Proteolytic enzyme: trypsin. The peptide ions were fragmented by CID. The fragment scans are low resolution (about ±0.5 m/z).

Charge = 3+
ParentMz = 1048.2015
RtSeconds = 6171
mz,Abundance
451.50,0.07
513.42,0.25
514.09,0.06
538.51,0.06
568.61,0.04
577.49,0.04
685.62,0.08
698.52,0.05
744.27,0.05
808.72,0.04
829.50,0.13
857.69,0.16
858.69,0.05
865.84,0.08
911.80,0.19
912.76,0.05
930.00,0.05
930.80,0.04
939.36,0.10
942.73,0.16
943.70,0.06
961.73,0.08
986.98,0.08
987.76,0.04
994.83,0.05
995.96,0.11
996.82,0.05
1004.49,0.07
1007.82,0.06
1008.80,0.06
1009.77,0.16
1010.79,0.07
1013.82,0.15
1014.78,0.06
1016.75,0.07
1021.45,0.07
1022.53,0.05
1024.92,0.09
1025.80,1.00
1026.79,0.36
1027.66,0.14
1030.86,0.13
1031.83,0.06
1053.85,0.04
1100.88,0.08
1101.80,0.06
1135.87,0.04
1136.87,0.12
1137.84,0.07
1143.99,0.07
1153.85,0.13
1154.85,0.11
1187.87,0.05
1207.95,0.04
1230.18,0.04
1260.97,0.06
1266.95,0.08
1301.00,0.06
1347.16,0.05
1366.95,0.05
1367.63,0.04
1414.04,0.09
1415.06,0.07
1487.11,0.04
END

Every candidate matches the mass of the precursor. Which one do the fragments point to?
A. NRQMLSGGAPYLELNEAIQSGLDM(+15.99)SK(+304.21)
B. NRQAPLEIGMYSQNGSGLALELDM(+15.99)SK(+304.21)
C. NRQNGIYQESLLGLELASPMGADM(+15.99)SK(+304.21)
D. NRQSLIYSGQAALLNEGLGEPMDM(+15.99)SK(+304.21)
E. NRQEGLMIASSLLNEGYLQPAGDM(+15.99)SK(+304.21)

Answer: E

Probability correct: 0.98
Peak identities:
- 451.50: y1
- 513.42: y7 2+
- 538.51: y2
- 685.62: y3
- 744.27: y11 2+
- 808.72: y12 2+
- 857.69: y5
- 858.69: y5 iso1
- 865.84: y13 2+
- 939.36: b17 2+
- 942.73: b8
- 943.70: b8 iso1
- 995.96: b18 2+
- 1007.82: y7-H2O
- 1013.82: b9
- 1014.78: b9 iso1
- 1025.80: y7
- 1026.79: y7 iso1
- 1100.88: b10
- 1101.80: b10 iso1
- 1136.87: y8-NH3
- 1137.84: y8-NH3 iso1
- 1143.99: b21 2+
- 1153.85: y8
- 1154.85: y8 iso1
- 1187.87: b11
- 1266.95: y9
- 1301.00: b12
- 1414.04: b13
- 1415.06: b13 iso1
- 1487.11: y11